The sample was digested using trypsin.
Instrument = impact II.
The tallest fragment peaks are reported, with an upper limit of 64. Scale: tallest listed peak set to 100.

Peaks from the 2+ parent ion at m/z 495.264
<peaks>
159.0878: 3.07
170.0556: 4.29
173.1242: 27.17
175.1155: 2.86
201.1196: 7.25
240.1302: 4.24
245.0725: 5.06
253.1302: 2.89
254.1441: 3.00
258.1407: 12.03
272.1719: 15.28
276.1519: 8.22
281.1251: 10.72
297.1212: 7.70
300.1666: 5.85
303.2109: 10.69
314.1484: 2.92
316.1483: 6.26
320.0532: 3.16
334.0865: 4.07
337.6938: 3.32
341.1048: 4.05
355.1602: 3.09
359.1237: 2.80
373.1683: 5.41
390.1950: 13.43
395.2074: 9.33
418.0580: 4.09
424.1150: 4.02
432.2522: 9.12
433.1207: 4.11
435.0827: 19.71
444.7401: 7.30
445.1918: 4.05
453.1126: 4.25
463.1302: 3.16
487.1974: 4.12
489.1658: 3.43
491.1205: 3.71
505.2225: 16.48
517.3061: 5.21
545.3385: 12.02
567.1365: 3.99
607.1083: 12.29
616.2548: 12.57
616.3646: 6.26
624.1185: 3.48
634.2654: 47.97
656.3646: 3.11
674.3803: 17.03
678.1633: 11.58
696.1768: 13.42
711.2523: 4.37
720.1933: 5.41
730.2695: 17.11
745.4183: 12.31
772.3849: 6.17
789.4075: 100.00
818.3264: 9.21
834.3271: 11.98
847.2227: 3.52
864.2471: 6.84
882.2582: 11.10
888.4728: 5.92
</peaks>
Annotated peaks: 175.1155 -> y_1 +R, 545.3385 -> y_4 +EKL, 674.3803 -> y_5 +E, 337.6938 -> y_5++, 789.4075 -> y_6 +D, 395.2074 -> y_6++, 888.4728 -> y_7 +V, 444.7401 -> y_7++, 201.1196 -> b_2 +TV, 316.1483 -> b_3 +D, 445.1918 -> b_4 +E, 656.3646 -> y_5-H2O, 772.3849 -> y_6-NH3
Best candidate: TVDEEKLR
Confidence in the match: 70%
Next best: TVEDEKLR, 5%; another sequence or form, 25%